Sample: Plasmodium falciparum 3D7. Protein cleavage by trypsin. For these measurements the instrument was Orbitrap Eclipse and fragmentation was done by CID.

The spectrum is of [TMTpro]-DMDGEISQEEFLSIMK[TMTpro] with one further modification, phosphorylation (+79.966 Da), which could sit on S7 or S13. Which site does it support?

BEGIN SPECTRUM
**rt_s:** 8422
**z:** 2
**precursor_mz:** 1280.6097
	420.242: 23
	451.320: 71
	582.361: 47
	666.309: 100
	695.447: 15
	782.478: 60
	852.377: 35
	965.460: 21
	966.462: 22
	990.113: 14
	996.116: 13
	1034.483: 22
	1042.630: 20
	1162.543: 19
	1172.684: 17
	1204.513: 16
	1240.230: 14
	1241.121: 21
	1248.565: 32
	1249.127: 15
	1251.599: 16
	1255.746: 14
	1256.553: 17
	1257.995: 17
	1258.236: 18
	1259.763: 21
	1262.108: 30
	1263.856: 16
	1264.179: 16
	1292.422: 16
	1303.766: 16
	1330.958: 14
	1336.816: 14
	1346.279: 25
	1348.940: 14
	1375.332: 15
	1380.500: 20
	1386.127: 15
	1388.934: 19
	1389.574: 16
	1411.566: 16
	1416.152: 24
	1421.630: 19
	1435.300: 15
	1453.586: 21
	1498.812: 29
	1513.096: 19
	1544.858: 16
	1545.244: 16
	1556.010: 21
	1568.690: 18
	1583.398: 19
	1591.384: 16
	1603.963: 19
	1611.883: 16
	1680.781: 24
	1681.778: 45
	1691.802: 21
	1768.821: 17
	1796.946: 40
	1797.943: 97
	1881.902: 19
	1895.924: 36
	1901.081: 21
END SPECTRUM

The position is S7, as in [TMTpro]-DMDGEIS[Phospho]QEEFLSIMK[TMTpro]. The assignment to S7 agrees with y4 at 782.478 and y6 at 1042.630, while the assignment to S13 does not.

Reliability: very strong
Assignments: b3 at 666.309, y1 at 451.320, y4 at 782.478, y2 at 582.361, b12-H3PO4+i at 1681.778, y13-H3PO4 at 1796.946, b5 at 852.377, b12-H3PO4 at 1680.781, b1 at 420.242, b7-H3PO4 at 1034.483, b6+i at 966.462, b6 at 965.460, y6 at 1042.630, b8-H3PO4 at 1162.543, y3 at 695.447